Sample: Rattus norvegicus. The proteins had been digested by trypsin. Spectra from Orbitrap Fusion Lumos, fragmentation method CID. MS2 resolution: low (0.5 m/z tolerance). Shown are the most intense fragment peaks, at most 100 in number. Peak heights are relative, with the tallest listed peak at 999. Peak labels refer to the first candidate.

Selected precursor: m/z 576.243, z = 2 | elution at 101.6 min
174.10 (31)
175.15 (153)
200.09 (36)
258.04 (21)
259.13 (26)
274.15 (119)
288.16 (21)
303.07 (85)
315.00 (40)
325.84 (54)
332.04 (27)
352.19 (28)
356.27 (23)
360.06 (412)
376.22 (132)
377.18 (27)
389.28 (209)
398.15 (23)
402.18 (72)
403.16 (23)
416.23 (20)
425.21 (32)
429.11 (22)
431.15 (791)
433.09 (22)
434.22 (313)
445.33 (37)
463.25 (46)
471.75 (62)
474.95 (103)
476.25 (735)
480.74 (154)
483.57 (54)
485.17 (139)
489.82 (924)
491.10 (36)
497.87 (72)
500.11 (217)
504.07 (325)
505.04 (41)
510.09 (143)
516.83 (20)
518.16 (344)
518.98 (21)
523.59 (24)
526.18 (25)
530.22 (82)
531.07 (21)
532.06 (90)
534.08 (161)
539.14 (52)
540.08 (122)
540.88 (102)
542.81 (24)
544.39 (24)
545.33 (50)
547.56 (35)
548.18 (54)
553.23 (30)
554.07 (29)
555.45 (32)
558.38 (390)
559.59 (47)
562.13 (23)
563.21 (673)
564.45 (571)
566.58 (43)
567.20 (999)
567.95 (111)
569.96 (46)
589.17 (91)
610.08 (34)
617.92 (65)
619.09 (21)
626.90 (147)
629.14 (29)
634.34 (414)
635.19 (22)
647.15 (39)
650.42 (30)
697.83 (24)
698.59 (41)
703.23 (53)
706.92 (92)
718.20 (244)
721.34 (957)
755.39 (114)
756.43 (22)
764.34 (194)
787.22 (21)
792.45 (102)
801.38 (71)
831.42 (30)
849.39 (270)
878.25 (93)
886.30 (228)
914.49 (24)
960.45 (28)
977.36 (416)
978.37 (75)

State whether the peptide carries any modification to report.
Yes - acetylation on the N-terminus and carbamidomethylation on C8.

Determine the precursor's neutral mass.
1150.471 Da, calculated as (m/z − 1.00728) × 2.

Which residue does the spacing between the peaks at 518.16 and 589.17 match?
The separation is 71.01, consistent with alanine (A) at residue mass 71.04.

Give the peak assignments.
y(1): 175.15
y(2): 274.15
y(3): 434.22
y(4): 563.21
y(5): 634.34
y(6): 721.34
y(7): 792.45
y(8): 849.39
y(9)^2: 489.82
b(1): 174.10
b(2): 303.07
b(3): 360.06
b(4): 431.15
b(5): 518.16
b(6): 589.17
b(7): 718.20
b(8): 878.25
b(9): 977.36
y(8)-18: 831.42
y(9)-18: 960.45
y(9)-18^2: 480.74
b(5)-18: 500.11
a(3): 332.04
parent-18^2: 567.20
b(5)+i: 518.98
y(5)+i: 635.19

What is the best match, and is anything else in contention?
(+42.01)-MEGASAEC(+57.02)VR
Confidence: 99%
Other contenders: none

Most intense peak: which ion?
At m/z 567.20: parent-18^2, corresponding to the whole peptide after loss of water.

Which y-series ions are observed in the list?
y1, y2, y3, y4, y5, y6, y7, y8 and y9.

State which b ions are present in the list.
b1, b2, b3, b4, b5, b6, b7, b8 and b9.